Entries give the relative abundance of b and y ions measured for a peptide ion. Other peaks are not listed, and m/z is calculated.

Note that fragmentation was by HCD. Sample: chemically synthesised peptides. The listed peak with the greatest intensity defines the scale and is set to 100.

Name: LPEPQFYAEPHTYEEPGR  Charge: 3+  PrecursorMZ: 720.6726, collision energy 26
175.119 2 y1
211.144 21 b2
329.193 18 y3
340.187 37 b3
426.198 1 y7 2+
437.239 1 b4
458.236 6 y4
494.728 7 y8 2+
543.254 82 y9 2+
565.298 2 b5
587.278 6 y5
607.775 4 y10 2+
643.294 10 y11 2+
655.314 9 b11 2+
705.838 7 b12 2+
712.366 5 b6
724.826 19 y12 2+
750.342 16 y6
787.370 1 b13 2+
798.360 20 y13 2+
851.389 24 y7
851.891 1 b14 2+
862.389 7 y14 2+
875.430 2 b7
910.916 100 y15 2+
916.412 7 b15 2+
946.467 3 b8
975.437 16 y16 2+
988.448 4 y8
1023.963 7 y17 2+
1075.510 25 b9
1085.501 15 y9
1172.562 1 b10
1214.544 3 y10
1285.581 4 y11
1448.644 2 y12
1595.713 2 y13

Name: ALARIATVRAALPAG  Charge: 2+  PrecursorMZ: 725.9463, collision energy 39
147.076 3 y2
185.128 58 b2
244.129 100 y3
256.166 11 b3
357.213 9 y4
412.267 23 b4
428.256 3 y9 2+
476.806 28 b9 2+
499.287 2 y6
512.325 10 b10 2+
525.351 5 b5
547.843 20 b11 2+
596.388 10 b6
598.367 3 y12 2+
604.385 10 b12 2+
633.886 8 y13 2+
652.912 3 b13 2+
688.430 4 b14 2+
697.436 24 b7
754.457 7 y8
796.504 13 b8
855.505 16 y9
926.542 42 y10
1039.626 39 y11

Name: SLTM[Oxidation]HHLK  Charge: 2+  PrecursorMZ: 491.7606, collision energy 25
147.113 33 y1
201.123 45 b2
260.197 27 y2
302.171 10 b3
362.166 2 b6 2+
391.703 93 y6 2+
397.256 25 y3
418.708 12 b7 2+
448.245 22 y7 2+
534.315 25 y4
586.265 11 b5
681.350 22 y5
723.324 25 b6
782.398 100 y6
836.408 30 b7

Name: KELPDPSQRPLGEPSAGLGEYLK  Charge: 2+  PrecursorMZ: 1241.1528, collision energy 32
147.113 7 y1
258.145 4 b2
260.197 8 y2
371.229 25 b3
423.260 17 y3
468.282 2 b4
552.303 5 y4
583.309 100 b5
609.324 19 y5
722.408 4 y6
779.430 13 y7
850.467 6 y8
880.452 3 b17 2+
895.452 1 b8
901.476 2 y17 2+
936.994 4 b18 2+
937.499 7 y9
950.002 93 y18 2+
965.505 3 b19 2+
1030.026 14 b20 2+
1034.552 26 y10
1051.553 7 b9
1056.042 25 y20 2+
1111.558 17 b21 2+
1112.584 25 y21 2+
1168.100 18 b22 2+
1177.105 11 y22 2+
1220.616 5 y12
1261.690 3 b11
1430.753 9 y14
1447.754 15 b13
1702.876 3 b16
1872.981 2 b18
1898.997 34 y18

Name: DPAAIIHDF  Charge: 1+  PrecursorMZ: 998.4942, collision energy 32
284.124 28 b3
355.161 100 b4
418.172 82 y3
468.245 78 b5
531.256 29 y4
581.329 30 b6
715.377 16 y6
718.388 23 b7
833.415 24 b8
883.467 36 y8

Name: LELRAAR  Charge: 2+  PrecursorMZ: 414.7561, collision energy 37
175.119 53 y1
237.151 6 y4 2+
243.134 25 b2
246.156 7 y2
293.693 100 y5 2+
317.193 28 y3
358.214 7 y6 2+
512.319 10 b4
583.356 5 b5
586.378 1 y5
654.393 6 b6
715.421 1 y6

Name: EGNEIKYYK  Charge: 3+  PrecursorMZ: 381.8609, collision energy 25
147.113 37 y1
155.592 1 y2 2+
187.071 1 b2
237.123 6 y3 2+
301.114 6 b3
301.171 54 y4 2+
310.176 43 y2
357.713 61 y5 2+
422.234 10 y6 2+
430.157 1 b4
473.239 100 y3
479.256 20 y7 2+
507.766 43 y8 2+
601.334 25 y4
671.336 1 b6
714.419 6 y5
834.399 1 b7
843.461 3 y6

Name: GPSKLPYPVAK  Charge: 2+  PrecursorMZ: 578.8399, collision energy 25
147.113 13 y1
155.081 12 b2
218.150 24 y2
242.114 10 b3
370.208 22 b4
414.271 22 y4
420.734 9 b8 2+
470.269 4 b9 2+
483.293 48 b5
501.803 2 y9 2+
505.787 4 b10 2+
550.329 2 y10 2+
674.387 100 y6
743.409 17 b7
787.471 45 y7
915.566 8 y8
939.530 16 b9
1002.598 16 y9
1010.567 10 b10

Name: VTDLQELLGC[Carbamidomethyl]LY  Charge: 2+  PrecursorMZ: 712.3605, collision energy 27
182.081 94 y1
201.123 16 b2
295.165 100 y2
316.150 27 b3
429.234 19 b4
455.196 13 y3
512.217 17 y4
557.293 29 b5
625.301 38 y5
686.336 50 b6
738.385 21 y6
799.420 87 b7
867.428 10 y7
912.504 62 b8
969.525 20 b9
995.487 4 y8
1129.556 33 b10
1242.640 6 b11

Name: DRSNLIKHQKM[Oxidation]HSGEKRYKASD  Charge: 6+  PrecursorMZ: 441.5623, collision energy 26
134.045 34 y1
221.077 17 y2
272.135 18 b2
322.182 6 b8 3+
359.167 20 b3
380.860 24 y10 3+
426.546 22 y11 3+
434.238 57 y7 2+
473.210 100 b4
502.265 15 b12 3+
518.256 27 y13 3+
527.270 25 y9 2+
550.283 9 b14 3+
570.786 42 y10 2+
586.294 34 b5
606.629 36 y15 3+
649.327 18 y16 3+

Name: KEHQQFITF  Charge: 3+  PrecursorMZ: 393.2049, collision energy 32
166.086 100 y1
262.135 9 b4 2+
267.134 14 y2
326.164 25 b5 2+
395.204 6 b3
399.698 21 b6 2+
523.262 7 b4
651.321 17 b5
798.389 20 b6